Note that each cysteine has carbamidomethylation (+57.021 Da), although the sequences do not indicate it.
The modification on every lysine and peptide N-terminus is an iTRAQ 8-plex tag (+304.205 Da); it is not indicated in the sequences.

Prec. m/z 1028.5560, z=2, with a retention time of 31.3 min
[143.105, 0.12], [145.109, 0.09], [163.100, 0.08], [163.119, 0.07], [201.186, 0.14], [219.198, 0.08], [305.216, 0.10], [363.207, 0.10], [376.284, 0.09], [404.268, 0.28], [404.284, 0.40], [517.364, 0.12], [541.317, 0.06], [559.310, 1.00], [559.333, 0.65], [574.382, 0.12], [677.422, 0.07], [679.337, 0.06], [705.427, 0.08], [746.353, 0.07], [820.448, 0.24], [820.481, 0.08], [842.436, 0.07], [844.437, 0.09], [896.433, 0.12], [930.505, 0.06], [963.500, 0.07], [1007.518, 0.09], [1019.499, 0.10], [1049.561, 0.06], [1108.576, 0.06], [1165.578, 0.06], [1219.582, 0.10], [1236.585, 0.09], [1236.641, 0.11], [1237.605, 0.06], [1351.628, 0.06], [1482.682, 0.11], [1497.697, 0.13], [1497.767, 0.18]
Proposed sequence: VLGMDQTYGLDPVSTR
Certainty: firm
Modified residues: only the fixed ones | Formula: C82[13C]7H146N23[15N]O29S | Precursor mass error: +17.5 ppm | Cleavages seen: 9 of 15 | Observed mass: 2055.097 Da | Residues whose order the peaks leave open: G9-D11, P12-R16
Fragment ions:
ion	m/z
a1	376.284
b1	404.284
b2	517.364
y5-H2O	541.317
y5	559.310
b3	574.382
b4	705.427
b5	820.448
y8	844.437
b6-H2O	930.505
y9	1007.518
b7	1049.561
y10	1108.576
y11-NH3	1219.582
y11	1236.641
y12	1351.628
y13	1482.682
b11	1497.767

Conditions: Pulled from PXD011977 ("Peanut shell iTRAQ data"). Species sampled: Arachis hypogaea. Experimental condition: run type: fraction series; material: shell; extract: high-pH reversed-phase peptide fraction; itraq channels: mixed treatment conditions. Proteins were cut into peptides with trypsin. Note that the instrument was TripleTOF 5600.